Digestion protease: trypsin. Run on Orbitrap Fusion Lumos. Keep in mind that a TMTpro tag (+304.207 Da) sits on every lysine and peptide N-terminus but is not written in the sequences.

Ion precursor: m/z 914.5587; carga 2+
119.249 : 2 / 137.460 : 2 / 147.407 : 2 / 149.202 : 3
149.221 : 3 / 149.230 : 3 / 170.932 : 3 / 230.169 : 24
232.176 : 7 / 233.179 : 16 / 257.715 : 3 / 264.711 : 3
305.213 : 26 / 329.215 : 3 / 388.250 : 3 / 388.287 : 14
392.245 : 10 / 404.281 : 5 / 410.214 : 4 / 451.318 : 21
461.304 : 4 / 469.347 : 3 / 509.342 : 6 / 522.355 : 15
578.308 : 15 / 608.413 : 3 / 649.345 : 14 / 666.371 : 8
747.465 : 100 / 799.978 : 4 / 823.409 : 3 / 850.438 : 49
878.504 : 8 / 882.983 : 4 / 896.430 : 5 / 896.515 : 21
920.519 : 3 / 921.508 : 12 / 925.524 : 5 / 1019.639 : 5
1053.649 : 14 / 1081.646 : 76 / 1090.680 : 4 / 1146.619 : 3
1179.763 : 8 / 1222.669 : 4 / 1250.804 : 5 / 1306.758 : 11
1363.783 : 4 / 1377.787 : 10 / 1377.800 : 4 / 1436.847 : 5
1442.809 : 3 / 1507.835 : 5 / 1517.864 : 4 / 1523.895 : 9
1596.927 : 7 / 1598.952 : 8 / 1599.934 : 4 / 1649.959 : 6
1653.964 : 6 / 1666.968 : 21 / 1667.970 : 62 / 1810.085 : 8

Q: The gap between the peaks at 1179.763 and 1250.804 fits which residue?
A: The separation is 71.041, consistent with alanine (A) at residue mass 71.037.

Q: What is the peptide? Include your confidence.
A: SGEAKPQAK
Confidence in the match: almost certain

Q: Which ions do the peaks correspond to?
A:
mz,ion
451.318,y1
522.355,y2
747.465,y4
1179.763,y5
1250.804,y6
392.245,b1
578.308,b3
649.345,b4
1081.646,b5
1306.758,b7
1377.800,b8
1053.649,a5
305.213,whole tag